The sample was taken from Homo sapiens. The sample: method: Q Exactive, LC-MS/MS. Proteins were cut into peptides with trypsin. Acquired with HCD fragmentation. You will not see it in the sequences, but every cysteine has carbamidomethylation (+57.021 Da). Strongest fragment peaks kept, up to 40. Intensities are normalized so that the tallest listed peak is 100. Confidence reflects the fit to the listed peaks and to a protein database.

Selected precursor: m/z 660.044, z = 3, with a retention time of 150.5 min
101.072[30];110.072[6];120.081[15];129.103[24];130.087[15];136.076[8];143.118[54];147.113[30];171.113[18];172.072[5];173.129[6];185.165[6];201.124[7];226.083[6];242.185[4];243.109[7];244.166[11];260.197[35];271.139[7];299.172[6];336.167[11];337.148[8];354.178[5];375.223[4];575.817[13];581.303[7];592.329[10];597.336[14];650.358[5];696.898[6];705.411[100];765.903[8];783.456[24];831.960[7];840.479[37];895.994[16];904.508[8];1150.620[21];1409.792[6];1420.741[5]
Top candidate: GLQNGVPGLRLIQQEDIK
Chance of being right: 90%
Molecular formula: C86H148N26O27
Monoisotopic mass: 1977.1007 Da
Matched intensity: 71%
Bond coverage: 7 of 17
From protein: L-2-hydroxyglutarate dehydrogenase, mitochondrial (L2HGDH, Q9H9P8)
Location: 156-173
Species: Homo sapiens
Neutral mass: 1977.110 Da
Residues the ladder does not order: G1-L2, G5-V6, P7-E15
Explained peaks: 101.072 [Q immonium]; 129.103 [y1-H2O]; 130.087 [y1-NH3]; 143.118 [a2]; 147.113 [y1]; 171.113 [b2]; 172.072 [NG internal]; 242.185 [y2-H2O]; 243.109 [QN internal]; 260.197 [y2]; 271.139 [NGV internal]; 299.172 [b3]; 375.223 [y3]; 696.898 [y12-NH3++]; 705.411 [y12++]; 783.456 [y14++]; 831.960 [y15-NH3++]; 840.479 [y15++]; 895.994 [y16-NH3++]; 904.508 [y16++]